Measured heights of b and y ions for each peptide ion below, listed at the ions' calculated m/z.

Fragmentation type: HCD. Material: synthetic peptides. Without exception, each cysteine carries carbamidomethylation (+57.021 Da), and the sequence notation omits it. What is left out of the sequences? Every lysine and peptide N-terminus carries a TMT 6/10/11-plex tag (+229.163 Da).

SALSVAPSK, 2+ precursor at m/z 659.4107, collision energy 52
316.202   4 [y4++], 317.202   91 [b1+], 376.276   30 [y1+], 388.239   100 [b2+], 463.308   15 [y2+], 501.323   60 [b3+],
560.361   51 [y3+], 588.355   68 [b4+], 631.398   9 [y4+], 687.424   8 [b5+], 730.466   1 [y5+], 758.461   3 [b6+],
817.498   1 [y6+]

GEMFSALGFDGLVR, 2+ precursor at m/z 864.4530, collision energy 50
175.119   94 [y1+], 274.187   11 [y2+], 287.192   38 [b1+], 416.234   100 [b2+], 444.293   73 [y4+], 547.275   53 [b3+],
559.320   2 [y5+], 694.343   30 [b4+], 781.375   32 [b5+], 852.412   17 [b6+], 965.496   4 [b7+], 1022.518   2 [b8+],
1284.613   1 [b10+]

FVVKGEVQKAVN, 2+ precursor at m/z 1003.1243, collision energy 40
377.239   100 [b1+], 476.307   89 [b2+], 559.852   12 [b6++], 575.375   52 [b3+], 609.387   6 [b7++], 660.424   15 [y4+],
673.416   10 [b8++], 765.474   5 [y10++], 788.483   15 [y5+], 852.045   59 [b9++], 887.551   46 [y6+], 932.633   35 [b4+],
937.098   12 [b11++], 989.655   12 [b5+], 1073.615   11 [y8+], 1118.697   36 [b6+], 1217.766   13 [b7+], 1345.824   11 [b8+]

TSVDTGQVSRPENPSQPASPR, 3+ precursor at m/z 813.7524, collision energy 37
175.119   13 [y1+], 272.172   16 [y2+], 331.218   17 [b1+], 359.204   5 [y3+], 418.250   12 [b2+], 420.222   1 [y8++],
430.241   1 [y4+], 477.244   1 [y9++], 517.318   11 [b3+], 527.294   29 [y5+], 590.291   4 [y11++], 630.841   28 [b10++],
632.345   64 [b4+], 655.352   7 [y6+], 668.342   4 [y12++], 711.858   5 [y13++], 733.393   11 [b5+], 742.384   5 [y7+],
743.889   24 [b12++], 761.392   4 [y14++], 790.414   13 [b6+], 800.910   30 [b13++], 825.421   3 [y15++], 839.437   37 [y8+],
849.436   3 [b14++], 853.932   9 [y16++], 892.952   16 [b15++], 904.456   100 [y17++], 918.473   29 [b7+], 953.480   30 [y9+],
956.982   37 [b16++], 961.969   12 [y18++], 1005.508   4 [b17++], 1011.504   9 [y19++], 1017.541   8 [b8+], 1041.027   9 [b18++],
1055.020   24 [y20++], 1082.522   4 [y10+], 1084.543   11 [b19++], 1104.573   4 [b9+], 1133.069   14 [b20++], 1179.575   53 [y11+]

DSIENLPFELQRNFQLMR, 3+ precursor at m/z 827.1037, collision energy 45
175.119   100 [y1+], 306.159   14 [y2+], 345.197   66 [b1+], 419.243   10 [y3+], 432.229   81 [b2+], 482.761   1 [y7++],
545.313   53 [b3+], 546.790   1 [y8++], 547.302   8 [y4+], 603.332   4 [y9++], 674.356   72 [b4+], 694.370   7 [y5+],
788.399   71 [b5+], 789.914   2 [y12++], 808.413   11 [y6+], 893.470   1 [b13++], 901.483   16 [b6+], 903.478   3 [y14++],
967.999   1 [y15++], 998.536   1 [b7+], 1145.604   2 [b8+], 1274.647   3 [b9+]

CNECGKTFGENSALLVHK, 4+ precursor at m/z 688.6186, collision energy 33
257.171   60 [y2++], 306.705   25 [y3++], 363.247   16 [y4++], 376.276   64 [y1+], 419.789   9 [y5++], 455.308   2 [y6++],
513.335   100 [y2+], 604.302   13 [b6++], 612.403   47 [y3+], 633.286   8 [b3+], 654.826   19 [b7++], 725.487   24 [y4+],
728.360   23 [b8++], 756.871   5 [b9++], 821.392   13 [b10++], 838.571   5 [y5+], 878.413   9 [b11++], 921.929   17 [b12++],
957.448   59 [b13++], 1013.990   55 [b14++], 1070.532   21 [b15++], 1120.066   10 [b16++]

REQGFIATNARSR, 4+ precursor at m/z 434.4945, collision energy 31
175.119   15 [y1+], 193.639   9 [b1++], 209.630   2 [y3++], 245.148   9 [y4++], 258.161   14 [b2++], 262.151   18 [y2+],
296.839   3 [y8+++], 302.170   5 [y5++], 322.190   6 [b3++], 345.861   2 [y9+++], 350.701   13 [b4++], 352.694   16 [y6++],
388.212   100 [y7++], 418.252   1 [y3+], 424.235   72 [b5++], 444.754   87 [y8++], 480.777   54 [b6++], 489.289   2 [y4+],
491.942   7 [b11+++], 515.314   10 [b2+], 516.295   42 [b7++], 518.288   20 [y9++], 520.953   8 [b12+++], 546.799   24 [y10++],
566.819   11 [b8++], 603.332   2 [y5+], 610.828   6 [y11++], 623.841   6 [b9++], 659.359   2 [b10++], 675.350   3 [y12++],
704.380   1 [y6+], 847.462   2 [b5+]

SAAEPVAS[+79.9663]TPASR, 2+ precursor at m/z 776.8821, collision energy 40
175.119   73 [y1+], 262.151   13 [y2+], 317.202   40 [b1+], 388.239   44 [b2+], 430.241   26 [y4+], 459.276   52 [b3+],
531.289   13 [y5+], 588.319   100 [b4+], 685.372   16 [b5+], 784.440   26 [b6+], 855.477   9 [b7+]

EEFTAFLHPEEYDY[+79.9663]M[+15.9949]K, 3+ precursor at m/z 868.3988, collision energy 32
359.213   6 [b1+], 376.276   21 [y1+], 488.255   8 [b2+], 522.719   2 [y5++], 523.311   6 [y2+], 587.240   2 [y6++],
602.814   56 [b8++], 635.324   6 [b3+], 700.288   64 [y8++], 715.861   19 [b10++], 736.371   11 [b4+], 766.341   18 [y3+],
768.818   13 [y9++], 780.383   28 [b11++], 807.409   45 [b5+], 825.360   2 [y10++], 881.368   11 [y4+], 919.428   15 [b13++],
954.477   67 [b6+], 1040.943   2 [b14++], 1044.431   12 [y5+], 1067.561   100 [b7+], 1114.460   2 [b15++], 1173.474   5 [y6+],
1204.620   29 [b8+], 1302.516   4 [y7+], 1399.569   33 [y8+]

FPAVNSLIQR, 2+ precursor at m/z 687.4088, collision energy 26
175.119   12 [y1+], 303.178   2 [y2+], 377.239   79 [b1+], 416.262   1 [y3+], 474.291   1 [b2+], 499.293   6 [y9++],
545.328   3 [b3+], 644.397   5 [b4+], 730.421   3 [y6+], 758.440   2 [b5+], 829.489   3 [y7+], 845.472   4 [b6+],
900.526   3 [y8+], 958.556   8 [b7+], 997.579   100 [y9+], 1071.640   8 [b8+], 1199.699   8 [b9+]

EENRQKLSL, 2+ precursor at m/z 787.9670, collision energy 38
219.134   4 [y2+], 359.213   53 [b1+], 443.733   3 [b5++], 487.321   7 [y6++], 488.255   44 [b2+], 544.343   100 [y7++],
602.298   13 [b3+], 608.864   87 [y8++], 622.362   72 [b6++], 678.904   74 [b7++], 689.476   30 [y4+], 722.420   74 [b8++],
817.534   37 [y5+], 886.458   15 [b5+], 973.636   5 [y6+], 1087.678   26 [y7+], 1216.721   19 [y8+]

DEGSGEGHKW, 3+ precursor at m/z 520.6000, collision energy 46
205.097   2 [y1+], 345.197   45 [b1+], 350.211   5 [y3++], 378.721   3 [y4++], 474.240   37 [b2+], 531.261   40 [b3+],
562.355   100 [y2+], 618.293   51 [b4+], 675.315   80 [b5+], 699.414   6 [y3+], 756.435   11 [y4+], 804.357   75 [b6+],
861.379   71 [b7+]